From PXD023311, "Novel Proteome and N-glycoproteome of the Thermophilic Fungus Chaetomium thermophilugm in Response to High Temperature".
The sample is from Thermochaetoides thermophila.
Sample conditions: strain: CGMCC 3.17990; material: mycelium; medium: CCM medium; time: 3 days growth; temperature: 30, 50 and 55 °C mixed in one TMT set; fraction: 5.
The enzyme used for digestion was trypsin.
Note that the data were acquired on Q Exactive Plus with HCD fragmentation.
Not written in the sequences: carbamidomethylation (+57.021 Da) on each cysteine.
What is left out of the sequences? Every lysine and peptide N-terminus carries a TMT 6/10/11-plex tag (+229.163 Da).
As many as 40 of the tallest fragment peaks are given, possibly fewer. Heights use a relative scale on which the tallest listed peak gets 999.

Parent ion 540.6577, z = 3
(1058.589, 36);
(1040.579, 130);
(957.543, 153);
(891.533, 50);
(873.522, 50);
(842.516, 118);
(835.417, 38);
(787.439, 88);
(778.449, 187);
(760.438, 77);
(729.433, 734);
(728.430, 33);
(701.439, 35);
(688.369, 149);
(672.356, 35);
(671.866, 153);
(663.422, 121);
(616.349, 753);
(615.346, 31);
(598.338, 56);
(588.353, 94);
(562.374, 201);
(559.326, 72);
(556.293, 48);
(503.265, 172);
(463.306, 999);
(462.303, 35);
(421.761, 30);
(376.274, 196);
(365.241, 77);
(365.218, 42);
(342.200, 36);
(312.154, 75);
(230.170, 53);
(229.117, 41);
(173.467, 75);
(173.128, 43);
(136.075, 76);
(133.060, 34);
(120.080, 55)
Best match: DASIILDTVSK
Posterior probability: 99%
PTMs: only the fixed ones | Chemical formula: C66[13C]8H128N14[15N]2O23 | Calculated mass: 1618.9547 Da | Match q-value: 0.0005 | Protein: aldehyde dehydrogenase (NAD(+)) (CTHT_0012800, G0S195) | Position in protein: 325-335 | Precursor neutral mass: 1618.951 Da | Order not fixed by the main ion series: D1-S3
Explained peaks: {"y2+": 463.31, "b4+": 616.35, "b5+": 729.43, "y3+": 562.37, "y1+": 376.27, "y5+": 778.45, "b3+": 503.27, "b7+": 957.54, "b8-H2O+": 1040.58, "y4+": 663.42, "b6+": 842.52, "a4+": 588.35, "y5-H2O+": 760.44, "b4-H2O+": 598.34, "tag ion": 230.17, "y6+": 891.53, "y6-H2O+": 873.52, "internal-LD": 229.12, "b8+": 1058.59, "internal-ILD": 342.20, "a5+": 701.44}